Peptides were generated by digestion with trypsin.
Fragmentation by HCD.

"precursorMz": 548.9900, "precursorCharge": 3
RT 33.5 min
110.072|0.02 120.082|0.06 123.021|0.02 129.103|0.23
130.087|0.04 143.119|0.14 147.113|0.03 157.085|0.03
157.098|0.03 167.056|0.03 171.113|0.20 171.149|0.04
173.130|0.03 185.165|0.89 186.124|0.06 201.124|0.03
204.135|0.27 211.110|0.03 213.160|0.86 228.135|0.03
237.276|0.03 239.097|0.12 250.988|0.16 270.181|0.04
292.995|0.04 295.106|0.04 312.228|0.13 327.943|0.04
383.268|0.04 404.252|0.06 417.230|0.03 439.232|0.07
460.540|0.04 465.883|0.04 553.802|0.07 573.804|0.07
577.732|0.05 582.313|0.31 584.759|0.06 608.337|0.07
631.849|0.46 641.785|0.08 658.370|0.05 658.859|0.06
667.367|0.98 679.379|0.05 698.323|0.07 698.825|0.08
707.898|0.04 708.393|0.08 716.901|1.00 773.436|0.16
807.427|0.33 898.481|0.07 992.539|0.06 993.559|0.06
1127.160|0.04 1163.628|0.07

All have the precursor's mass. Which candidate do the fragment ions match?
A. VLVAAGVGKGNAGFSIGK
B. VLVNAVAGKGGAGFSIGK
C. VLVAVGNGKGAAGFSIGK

Answer: C
Matched b and y ions by option: 12 for A, 10 for B and 15 for C.

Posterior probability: 90%
Peak assignments:
120.082: immonium F
129.103: y(1)-18
130.087: y(1)-17
143.119: internal VA-28
147.113: y(1)
157.098: internal VG
171.113: internal VA
173.130: internal SI-28
185.165: a(2)
186.124: y(2)-18
201.124: internal SI
204.135: y(2)
213.160: b(2)
228.135: internal AVG
270.181: internal VAV
312.228: b(3)
383.268: b(4)
404.252: y(4)
553.802: y(12)^2
573.804: y(13)-17^2
582.313: y(13)^2
608.337: y(6)
631.849: y(14)^2
658.859: y(15)-17^2
667.367: y(15)^2
679.379: y(7)
707.898: y(16)-18^2
708.393: y(16)-17^2
716.901: y(16)^2
773.436: y(17)^2
1163.628: y(13)